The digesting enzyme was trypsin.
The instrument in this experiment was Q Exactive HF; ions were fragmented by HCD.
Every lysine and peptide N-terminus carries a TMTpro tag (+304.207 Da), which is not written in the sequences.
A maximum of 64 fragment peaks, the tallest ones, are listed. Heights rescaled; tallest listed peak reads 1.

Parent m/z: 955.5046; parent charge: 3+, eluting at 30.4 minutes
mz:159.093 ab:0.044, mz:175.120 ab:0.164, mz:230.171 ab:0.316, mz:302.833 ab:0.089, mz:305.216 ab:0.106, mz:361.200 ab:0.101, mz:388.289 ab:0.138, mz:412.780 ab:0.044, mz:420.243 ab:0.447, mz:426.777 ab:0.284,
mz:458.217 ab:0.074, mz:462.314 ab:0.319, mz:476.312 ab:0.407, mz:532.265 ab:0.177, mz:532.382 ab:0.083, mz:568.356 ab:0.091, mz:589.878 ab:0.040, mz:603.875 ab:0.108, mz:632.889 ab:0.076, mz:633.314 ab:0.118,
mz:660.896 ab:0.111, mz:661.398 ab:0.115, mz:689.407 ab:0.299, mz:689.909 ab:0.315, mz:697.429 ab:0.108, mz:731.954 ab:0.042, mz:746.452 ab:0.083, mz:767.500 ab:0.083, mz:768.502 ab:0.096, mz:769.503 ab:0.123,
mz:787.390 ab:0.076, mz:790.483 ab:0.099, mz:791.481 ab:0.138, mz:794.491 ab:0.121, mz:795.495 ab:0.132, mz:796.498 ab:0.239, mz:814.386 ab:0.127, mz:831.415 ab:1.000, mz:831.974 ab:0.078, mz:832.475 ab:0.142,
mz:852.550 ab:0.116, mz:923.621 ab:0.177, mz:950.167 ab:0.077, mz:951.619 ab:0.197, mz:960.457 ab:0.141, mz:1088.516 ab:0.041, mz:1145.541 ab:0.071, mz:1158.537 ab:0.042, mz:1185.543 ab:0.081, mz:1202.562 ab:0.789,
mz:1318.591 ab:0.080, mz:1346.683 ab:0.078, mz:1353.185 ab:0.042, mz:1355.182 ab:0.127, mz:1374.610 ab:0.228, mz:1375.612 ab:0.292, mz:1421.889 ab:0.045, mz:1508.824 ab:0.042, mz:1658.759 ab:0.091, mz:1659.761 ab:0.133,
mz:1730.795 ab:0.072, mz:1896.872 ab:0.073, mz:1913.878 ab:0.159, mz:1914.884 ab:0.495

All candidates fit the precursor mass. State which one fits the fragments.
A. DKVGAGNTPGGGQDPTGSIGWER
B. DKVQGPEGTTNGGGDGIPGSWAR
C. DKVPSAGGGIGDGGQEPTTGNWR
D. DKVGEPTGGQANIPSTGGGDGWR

DKVPSAGGGIGDGGQEPTTGNWR (C). b and y ions matched: 7 for A, 7 for B, 22 for C and 8 for D.

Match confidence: 99%
Fragment annotation: 175.120 = y1 +R | 361.200 = y2 +W | 532.265 = y4 +GN | 633.314 = y5 +T | 831.415 = y7 +PT | 960.457 = y8 +E | 1088.516 = y9 +Q | 1145.541 = y10 +G | 1202.562 = y11 +G | 1374.610 = y13 +GD | 1658.759 = y17 | 1913.878 = y20 +PSA | 420.243 = b1 +D | 852.550 = b2 +K | 426.777 = b2++ | 951.619 = b3 +V | 476.312 = b3++ | 568.356 = b5++ +PS | 603.875 = b6++ +A | 660.896 = b8++ +GG | 689.407 = b9++ +G | 831.974 = b12++ +IGD | 458.217 = y3-NH3 | 814.386 = y7-NH3 | 1185.543 = y11-NH3 | 1896.872 = y20-NH3 | 923.621 = a3 | 532.382 = internal KV | 159.093 = immonium W | 305.216 = intact tag | 661.398 = b8++ 13C | 689.909 = b9++ 13C | 832.475 = b12++ 13C | 1375.612 = y13 13C | 1659.761 = y17 13C